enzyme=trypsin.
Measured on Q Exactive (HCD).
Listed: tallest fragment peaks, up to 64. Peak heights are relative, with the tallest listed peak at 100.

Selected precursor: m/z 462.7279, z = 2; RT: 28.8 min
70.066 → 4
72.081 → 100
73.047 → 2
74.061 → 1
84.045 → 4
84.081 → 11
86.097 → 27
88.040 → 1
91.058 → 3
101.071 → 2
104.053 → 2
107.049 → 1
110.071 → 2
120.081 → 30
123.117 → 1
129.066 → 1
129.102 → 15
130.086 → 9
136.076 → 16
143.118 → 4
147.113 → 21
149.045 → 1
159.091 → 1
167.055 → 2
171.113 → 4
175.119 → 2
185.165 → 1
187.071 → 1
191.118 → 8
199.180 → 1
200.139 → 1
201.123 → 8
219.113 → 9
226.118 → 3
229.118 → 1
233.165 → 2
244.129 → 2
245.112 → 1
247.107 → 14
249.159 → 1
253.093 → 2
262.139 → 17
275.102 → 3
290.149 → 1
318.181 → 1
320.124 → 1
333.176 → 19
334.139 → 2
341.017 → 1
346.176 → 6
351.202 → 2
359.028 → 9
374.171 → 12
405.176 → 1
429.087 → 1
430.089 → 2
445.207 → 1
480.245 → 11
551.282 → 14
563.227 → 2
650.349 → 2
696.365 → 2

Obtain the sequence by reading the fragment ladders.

The precursor's neutral mass is 923.441 Da, given m/z 462.7279 and charge 2+.

y ladder, starting at 19.018 for water plus a proton, read from the C-terminus:
y1 147.113: +128.095 = K
y2 262.139: +115.026 = D
y3 333.176: +71.037 = A
y4 480.245: +147.069 = F
y5 551.282: +71.037 = A
y6 650.349: +99.067 = V
Delta mass, final y ion to intact peptide (MH+): 274.10 = possibly H + H

In the b series, reading runs from the N-terminus and begins at a proton (1.007):
b? 275.102: +274.095 = an open gap
b? 374.171: +99.069 = V
b? 445.207: +71.036 = A

Together the steps give <274.095>VAFADK, with each open stretch written as its mass.

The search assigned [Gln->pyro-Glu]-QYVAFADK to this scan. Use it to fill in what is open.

274.095 = [Gln->pyro-Glu]-QY (calculated 274.095)
Its calculated mass is 923.439 Da, and the precursor gives 923.441.

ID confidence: confident
Peaks accounted for: 147.11 (y1), 262.14 (y2), 333.18 (y3), 480.25 (y4), 551.28 (y5), 650.35 (y6), 275.10 (b2), 374.17 (b3), 445.21 (b4), 129.10 (y1-H2O), 130.09 (y1-NH3), 244.13 (y2-H2O), 245.11 (y2-NH3), 84.05 (a1), 247.11 (a2), 346.18 (a3), 143.12 (VA-CO internal), 171.11 (VA internal), 187.07 (AD internal), 191.12 (AF-CO internal), 219.11 (AF internal), 290.15 (AFA internal), 318.18 (VAF internal), 334.14 (FAD internal), 405.18 (AFAD internal), 72.08 (immonium V), 84.08 (immonium K-NH3), 88.04 (immonium D), 101.07 (immonium Q), 120.08 (immonium F), 136.08 (immonium Y)